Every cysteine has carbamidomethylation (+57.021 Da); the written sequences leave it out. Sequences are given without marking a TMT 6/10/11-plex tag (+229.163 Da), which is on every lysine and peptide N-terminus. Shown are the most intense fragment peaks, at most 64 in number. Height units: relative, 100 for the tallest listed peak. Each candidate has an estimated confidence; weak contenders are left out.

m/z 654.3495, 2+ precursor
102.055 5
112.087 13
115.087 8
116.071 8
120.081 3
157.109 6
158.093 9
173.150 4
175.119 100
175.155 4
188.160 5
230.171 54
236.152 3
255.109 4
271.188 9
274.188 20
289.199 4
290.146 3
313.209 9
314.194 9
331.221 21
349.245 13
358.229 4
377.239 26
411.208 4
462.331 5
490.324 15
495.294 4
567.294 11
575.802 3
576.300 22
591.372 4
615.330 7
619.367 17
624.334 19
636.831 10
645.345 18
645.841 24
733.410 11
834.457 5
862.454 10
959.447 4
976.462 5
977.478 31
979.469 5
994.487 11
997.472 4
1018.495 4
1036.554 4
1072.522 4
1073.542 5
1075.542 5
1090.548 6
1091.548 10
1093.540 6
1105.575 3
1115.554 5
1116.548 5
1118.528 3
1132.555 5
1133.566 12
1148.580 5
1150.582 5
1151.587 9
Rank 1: FLENEDRR
Confidence: 99%
PTMs: only the fixed ones | Elemental formula: C53[13C]4H91N16[15N]O18 | Precursor error: +0.9 ppm | Explained intensity: 62% | Bond coverage: 7 of 7 | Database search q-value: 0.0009 | Protein: Alpha-1-antitrypsin (SERPINA1, P01009) | Protein positions: 299-306 | Observed mass: 1306.684 Da | Residues whose order the peaks leave open: none
Annotated peaks: 175.119 = y1, 230.171 = tag ion, 977.478 = b6, 377.239 = b1, 645.841 = precursor-NH3^2, 331.221 = y2, 645.345 = precursor-H2O^2, 619.367 = b3, 490.324 = b2, 349.245 = a1, 112.087 = R-NH3 immonium, 733.410 = b4, 567.294 = b7^2, 862.454 = b5, 158.093 = y1-NH3, 314.194 = y2-NH3, 313.209 = y2-H2O, 157.109 = y1-H2O, 1116.548 = b7-NH3, 834.457 = a5, 462.331 = a2, 102.055 = E immonium, 591.372 = a3, 120.081 = F immonium

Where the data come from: organism=Homo sapiens. The sample: run type: fraction series; material: synovial tissue; mixed groups: rheumatoid arthritis pools and osteoarthritis pools; extract: high pH reversed-phase peptide fraction. Proteins were cut into peptides with trypsin. Tandem mass spectra were obtained on Q Exactive by means of HCD fragmentation.